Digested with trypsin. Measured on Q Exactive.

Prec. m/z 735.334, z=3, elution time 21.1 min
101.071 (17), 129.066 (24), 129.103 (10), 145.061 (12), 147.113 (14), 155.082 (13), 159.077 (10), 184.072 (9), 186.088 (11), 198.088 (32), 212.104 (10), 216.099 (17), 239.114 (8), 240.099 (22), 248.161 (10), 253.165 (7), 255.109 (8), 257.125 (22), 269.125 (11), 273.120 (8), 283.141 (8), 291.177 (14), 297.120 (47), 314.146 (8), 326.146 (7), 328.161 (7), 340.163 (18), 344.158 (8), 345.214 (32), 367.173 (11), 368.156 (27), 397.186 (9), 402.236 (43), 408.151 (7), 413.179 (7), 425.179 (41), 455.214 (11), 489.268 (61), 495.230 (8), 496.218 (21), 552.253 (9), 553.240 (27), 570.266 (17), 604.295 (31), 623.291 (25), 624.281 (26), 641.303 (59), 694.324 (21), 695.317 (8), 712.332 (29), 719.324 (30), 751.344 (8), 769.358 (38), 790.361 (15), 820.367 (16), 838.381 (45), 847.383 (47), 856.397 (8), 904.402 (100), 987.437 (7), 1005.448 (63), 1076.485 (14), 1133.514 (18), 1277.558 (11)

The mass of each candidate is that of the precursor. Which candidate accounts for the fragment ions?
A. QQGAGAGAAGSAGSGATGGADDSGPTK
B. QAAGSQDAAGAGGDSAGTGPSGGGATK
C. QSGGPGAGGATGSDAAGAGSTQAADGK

A - QQGAGAGAAGSAGSGATGGADDSGPTK. Match counts for b and y ions: 21 for A, 3 for B and 3 for C.

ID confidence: confident, 99%
Annotated peaks: {"904.402": "y10", "1005.448": "y11", "489.268": "y5", "641.303": "b8", "847.383": "y9", "297.120": "b3-NH3", "838.381": "b11-H2O", "402.236": "y4", "425.179": "b5-NH3", "769.358": "b10", "198.088": "int. AGS-H2O", "345.214": "y3", "604.295": "y6", "719.324": "y7", "712.332": "b9", "553.240": "b7-NH3", "368.156": "b4-NH3", "624.281": "b8-NH3", "623.291": "b8-H2O", "129.066": "int. GA", "240.099": "b2-NH3", "257.125": "b2", "496.218": "b6-NH3", "694.324": "b9-H2O", "1133.514": "y13", "101.071": "a1", "216.099": "int. AGS", "570.266": "b7", "790.361": "y8", "1076.485": "y12", "147.113": "y1", "155.082": "int. GP", "145.061": "int. GS", "1277.558": "y15", "186.088": "int. QG", "367.173": "b4-H2O", "129.103": "y1-H2O", "248.161": "y2", "159.077": "int. SA", "552.253": "b7-H2O", "314.146": "b3", "273.120": "int. GSAG", "695.317": "b9-NH3", "495.230": "b6-H2O", "856.397": "b11", "751.344": "b10-H2O", "239.114": "b2-H2O", "987.437": "y11-H2O"}